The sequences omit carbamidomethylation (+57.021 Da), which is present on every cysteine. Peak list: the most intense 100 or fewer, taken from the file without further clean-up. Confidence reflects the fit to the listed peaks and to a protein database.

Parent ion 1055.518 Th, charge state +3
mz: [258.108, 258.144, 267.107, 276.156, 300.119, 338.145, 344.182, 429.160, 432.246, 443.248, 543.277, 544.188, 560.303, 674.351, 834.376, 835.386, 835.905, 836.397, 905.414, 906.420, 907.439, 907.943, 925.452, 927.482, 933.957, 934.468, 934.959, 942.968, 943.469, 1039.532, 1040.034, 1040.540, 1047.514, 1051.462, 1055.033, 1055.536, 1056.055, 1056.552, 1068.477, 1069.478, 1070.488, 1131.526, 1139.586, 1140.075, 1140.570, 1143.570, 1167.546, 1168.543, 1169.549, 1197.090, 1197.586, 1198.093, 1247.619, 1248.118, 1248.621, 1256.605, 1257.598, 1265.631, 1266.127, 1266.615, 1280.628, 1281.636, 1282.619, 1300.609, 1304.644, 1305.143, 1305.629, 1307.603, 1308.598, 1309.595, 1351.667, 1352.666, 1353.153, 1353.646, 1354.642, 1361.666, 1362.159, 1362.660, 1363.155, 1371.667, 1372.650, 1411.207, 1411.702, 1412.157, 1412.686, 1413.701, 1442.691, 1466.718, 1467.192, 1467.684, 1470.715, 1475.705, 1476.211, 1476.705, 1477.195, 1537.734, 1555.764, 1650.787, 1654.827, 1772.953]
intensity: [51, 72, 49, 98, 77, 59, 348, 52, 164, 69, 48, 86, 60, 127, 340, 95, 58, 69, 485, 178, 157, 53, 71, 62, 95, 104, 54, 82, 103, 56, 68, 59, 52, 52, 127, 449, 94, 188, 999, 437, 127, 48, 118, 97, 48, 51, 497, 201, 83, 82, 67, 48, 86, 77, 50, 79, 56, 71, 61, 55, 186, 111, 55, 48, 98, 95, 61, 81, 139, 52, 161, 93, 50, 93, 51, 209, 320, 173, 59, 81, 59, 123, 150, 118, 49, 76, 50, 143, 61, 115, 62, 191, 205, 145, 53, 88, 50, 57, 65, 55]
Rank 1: TIEVNNTDAEGRLTLADALVYACNQGVEK (near certain)
PTMs: only the fixed ones
Bond coverage: 23 of 28
Neutral mass: 3163.532 Da
Order not shown by the fragments: T1-I2, A9-E10, G11-R12, G26-V27, E28-K29
Interpreted peaks: y9 (1068.48) | y10 (1167.55) | y8 (905.41) | y9 iso1 (1069.48) | b3 (344.18) | y7 (834.38) | y25 2+ iso1 (1362.16) | y25 2+ (1361.67) | y27 2+ iso1 (1476.21) | y10 iso1 (1168.54) | y27 2+ (1475.71) | y11 (1280.63) | y8 iso1 (906.42) | y25 2+ iso2 (1362.66) | y4 (432.25) | y12 (1351.67) | b17 2+ (907.44) | y26 2+ iso1 (1411.70) | y27 2+ iso2 (1476.71) | y13 (1466.72) | y9 iso2 (1070.49) | y6 (674.35) | y26 2+ (1411.21) | y21 2+ (1139.59) | y27-NH3 2+ iso1 (1467.68) | y11 iso1 (1281.64) | b18 2+ iso1 (943.47) | y24 2+ (1304.64) | y2 (276.16) | y7 iso1 (835.39) | y24 2+ iso1 (1305.14) | b18-H2O 2+ (933.96) | y12 iso1 (1352.67) | y14 (1537.73) | y23 2+ (1247.62) | y10 iso2 (1169.55) | y22 2+ (1197.09) | b18 2+ (942.97) | y23 2+ iso1 (1248.12) | b13 (1413.70) | y2-H2O (258.14) | b4 (443.25) | y7 iso2 (836.40) | y19 2+ iso1 (1040.03) | y22 2+ iso1 (1197.59) | y27-NH3 2+ (1467.19) | y5 (560.30) | y25 2+ iso3 (1363.16) | y19 2+ iso2 (1040.54) | y15 (1650.79) | y19 2+ (1039.53) | b12-H2O (1282.62) | b17 2+ iso1 (907.94) | y27 2+ iso3 (1477.20) | y9-NH3 (1051.46) | AEG internal (258.11) | y23 2+ iso2 (1248.62) | y5-NH3 (543.28) | y22 2+ iso2 (1198.09) | b12 (1300.61)

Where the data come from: Proteolytic enzyme: trypsin. Measurements were performed with Q Exactive HF as the instrument.